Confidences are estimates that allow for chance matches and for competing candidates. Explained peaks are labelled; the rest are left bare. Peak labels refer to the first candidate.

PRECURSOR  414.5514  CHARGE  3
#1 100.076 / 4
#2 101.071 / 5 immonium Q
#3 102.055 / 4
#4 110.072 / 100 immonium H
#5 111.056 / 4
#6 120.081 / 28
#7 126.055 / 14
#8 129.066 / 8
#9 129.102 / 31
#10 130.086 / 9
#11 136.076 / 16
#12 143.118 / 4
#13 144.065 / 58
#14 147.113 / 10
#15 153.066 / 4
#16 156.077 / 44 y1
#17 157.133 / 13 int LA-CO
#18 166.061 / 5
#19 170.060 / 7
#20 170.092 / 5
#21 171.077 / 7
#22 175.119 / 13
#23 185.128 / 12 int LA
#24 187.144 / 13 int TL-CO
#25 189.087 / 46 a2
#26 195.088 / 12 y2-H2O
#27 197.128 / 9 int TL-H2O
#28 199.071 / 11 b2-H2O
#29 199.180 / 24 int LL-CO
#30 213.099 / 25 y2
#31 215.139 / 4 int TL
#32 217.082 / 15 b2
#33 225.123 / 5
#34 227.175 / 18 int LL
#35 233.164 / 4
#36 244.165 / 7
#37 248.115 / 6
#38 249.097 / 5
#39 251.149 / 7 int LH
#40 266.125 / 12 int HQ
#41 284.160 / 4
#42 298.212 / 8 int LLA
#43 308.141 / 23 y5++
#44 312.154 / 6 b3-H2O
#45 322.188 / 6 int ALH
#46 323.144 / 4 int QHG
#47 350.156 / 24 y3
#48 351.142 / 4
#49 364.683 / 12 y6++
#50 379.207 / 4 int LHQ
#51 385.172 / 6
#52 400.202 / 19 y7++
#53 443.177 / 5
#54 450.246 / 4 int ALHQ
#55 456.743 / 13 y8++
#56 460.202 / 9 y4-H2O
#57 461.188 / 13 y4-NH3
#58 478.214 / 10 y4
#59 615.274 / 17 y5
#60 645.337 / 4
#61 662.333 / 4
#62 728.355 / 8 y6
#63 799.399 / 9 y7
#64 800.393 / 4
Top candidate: DTLLALHQHGH
Estimated confidence: 99%
Modified residues: none; Monoisotopic mass: 1240.6313 Da; Bond coverage: 9 of 10; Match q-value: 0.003; Protein match: Interferon regulatory factor 2-binding protein 2 (IRF2BP2, Q7Z5L9); Position in protein: 307-317; Species: Homo sapiens; Stretches of unproven order: D1-T2

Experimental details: The biological material was derived from Homo sapiens. Digestion was done with trypsin. Run on Q Exactive, fragmented with HCD.